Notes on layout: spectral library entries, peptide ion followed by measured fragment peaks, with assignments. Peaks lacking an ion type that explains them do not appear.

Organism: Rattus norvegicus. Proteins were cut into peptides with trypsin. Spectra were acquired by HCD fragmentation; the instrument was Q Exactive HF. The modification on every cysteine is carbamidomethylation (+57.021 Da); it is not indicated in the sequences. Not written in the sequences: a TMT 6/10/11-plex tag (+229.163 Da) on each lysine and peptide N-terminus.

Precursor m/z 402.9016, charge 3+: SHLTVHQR
110.072 100 imm(H)
112.087 15 imm(R-NH3)
158.092 8 y1-NH3
175.119 49 y1
220.622 12 y3++
227.635 16 b2++
230.171 37 tag ion
284.174 5 b3++
303.177 14 y2
314.206 6 int LTV
317.203 13 b1
320.682 6 y5++
325.695 7 b4-H2O++
334.700 9 b4++
396.900 7 prec-H2O+++
423.210 8 y3-NH3
426.266 14 a2
440.237 34 y3
454.262 75 b2
508.278 9 b7-NH3++
539.303 24 y4
640.354 36 y5
668.397 6 b4
Estimated probability: 0.99

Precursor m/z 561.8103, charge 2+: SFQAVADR
101.072 19 imm(Q)
112.087 9 imm(R-NH3)
158.092 11 y1-NH3
175.119 85 y1
230.171 100 tag ion
273.120 7 y2-NH3
317.203 16 b1
344.158 9 y3-NH3
464.271 12 b2
531.297 5 y5
552.805 12 prec-H2O++
592.327 11 b3
663.367 24 b4
762.431 15 b5
806.418 8 y7
833.460 7 b6
948.506 31 b7
Estimated probability: 0.99

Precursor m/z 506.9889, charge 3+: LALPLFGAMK
104.053 8 imm(M)
120.081 100 imm(F)
177.101 3 int FG-CO
183.150 6 int LP-CO
205.098 9 int FG
211.143 5 int LP
230.170 19 tag ion
254.160 2 y2++
276.133 3 int FGA
315.258 5 a1
343.254 10 b1
376.276 50 y1
414.292 17 b2
527.376 74 b3
578.354 14 y3
624.423 5 b4
635.376 42 y4
709.521 7 a5
737.514 61 b5
782.440 11 y5
884.577 2 b6
941.591 3 b7
Estimated probability: 0.99